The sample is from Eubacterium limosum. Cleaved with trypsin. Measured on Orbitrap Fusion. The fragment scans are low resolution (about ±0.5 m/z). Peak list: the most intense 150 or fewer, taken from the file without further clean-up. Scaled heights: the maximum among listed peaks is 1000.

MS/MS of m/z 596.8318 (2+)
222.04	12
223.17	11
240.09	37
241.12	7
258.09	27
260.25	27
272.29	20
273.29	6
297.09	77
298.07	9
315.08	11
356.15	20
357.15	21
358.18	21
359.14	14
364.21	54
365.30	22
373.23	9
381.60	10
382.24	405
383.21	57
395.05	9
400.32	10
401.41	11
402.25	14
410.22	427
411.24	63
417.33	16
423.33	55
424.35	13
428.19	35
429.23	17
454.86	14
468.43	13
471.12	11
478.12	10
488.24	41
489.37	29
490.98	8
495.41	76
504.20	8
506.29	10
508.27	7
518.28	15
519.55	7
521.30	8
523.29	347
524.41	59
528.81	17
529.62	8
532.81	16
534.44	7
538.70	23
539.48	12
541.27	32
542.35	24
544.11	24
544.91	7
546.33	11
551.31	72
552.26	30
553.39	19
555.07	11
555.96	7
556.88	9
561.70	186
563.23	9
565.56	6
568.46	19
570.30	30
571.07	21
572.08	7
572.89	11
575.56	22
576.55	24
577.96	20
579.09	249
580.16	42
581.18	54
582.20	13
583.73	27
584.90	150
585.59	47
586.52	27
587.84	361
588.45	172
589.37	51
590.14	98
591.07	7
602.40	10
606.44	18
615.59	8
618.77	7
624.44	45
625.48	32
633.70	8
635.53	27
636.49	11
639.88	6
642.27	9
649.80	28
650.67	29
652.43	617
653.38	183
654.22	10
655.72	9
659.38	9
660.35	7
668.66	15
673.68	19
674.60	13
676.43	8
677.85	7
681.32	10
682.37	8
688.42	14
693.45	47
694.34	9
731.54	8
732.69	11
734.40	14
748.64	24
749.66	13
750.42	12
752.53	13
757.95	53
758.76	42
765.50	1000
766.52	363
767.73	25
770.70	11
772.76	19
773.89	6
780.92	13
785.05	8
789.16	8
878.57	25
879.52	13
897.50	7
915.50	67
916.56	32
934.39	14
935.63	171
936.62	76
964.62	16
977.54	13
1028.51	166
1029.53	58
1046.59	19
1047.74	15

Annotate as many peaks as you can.
y2+ at 260.25; y3+ at 423.33; y4+ at 551.31; y5+ at 652.43; y6+ at 765.50; y7+ at 878.57; y8+ at 935.63; b2+ at 258.09; b4+ at 428.19; b5+ at 541.27; b2-H2O+ at 240.09; b3-H2O+ at 297.09; b4-H2O+ at 410.22; b5-H2O+ at 523.29; b6-H2O+ at 624.44; b8-H2O+ at 915.50; b9-H2O+ at 1028.51; parent-H2O++ at 587.84; y3+ 13C at 424.35; y4+ 13C at 552.26; y5+ 13C at 653.38; y6+ 13C at 766.52; y7+ 13C at 879.52; y8+ 13C at 936.62

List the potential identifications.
{"EQGIITQYIK": 0.99}

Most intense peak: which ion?
The signal at m/z 765.50 corresponds to y6+, namely the last 6 residues (ITQYIK), charge 1+.

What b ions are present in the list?
b2, b4 and b5.